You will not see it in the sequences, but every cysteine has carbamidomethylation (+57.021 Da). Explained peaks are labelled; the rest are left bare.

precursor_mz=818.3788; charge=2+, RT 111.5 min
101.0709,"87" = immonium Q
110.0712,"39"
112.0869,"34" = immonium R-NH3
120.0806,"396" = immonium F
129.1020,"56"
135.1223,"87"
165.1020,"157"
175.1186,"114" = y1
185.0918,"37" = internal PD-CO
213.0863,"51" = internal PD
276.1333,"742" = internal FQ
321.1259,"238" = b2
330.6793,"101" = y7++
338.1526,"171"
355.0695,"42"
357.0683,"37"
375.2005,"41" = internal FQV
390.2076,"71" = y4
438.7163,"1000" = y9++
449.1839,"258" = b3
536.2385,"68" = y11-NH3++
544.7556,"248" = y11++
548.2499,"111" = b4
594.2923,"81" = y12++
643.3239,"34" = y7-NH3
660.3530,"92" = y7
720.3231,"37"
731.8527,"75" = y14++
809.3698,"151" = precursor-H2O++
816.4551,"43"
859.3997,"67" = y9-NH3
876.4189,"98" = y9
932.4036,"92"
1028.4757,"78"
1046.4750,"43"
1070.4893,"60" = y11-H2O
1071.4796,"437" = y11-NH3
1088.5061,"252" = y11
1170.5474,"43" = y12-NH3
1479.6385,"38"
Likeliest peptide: (+42.01)-MFQVPDSEGGRAGSR
Estimated probability: 99%
Calculated monoisotopic mass: 1634.7471 Da | Precursor error: -2.5 ppm | Backbone bonds with an ion: 8 of 14 | Measured neutral mass: 1634.743 Da | Order not shown by the fragments: P5-D6, S7-E8, G9-R11, A12-S14

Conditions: Species: Homo sapiens. The enzyme used for digestion was trypsin. The method of fragmentation was HCD.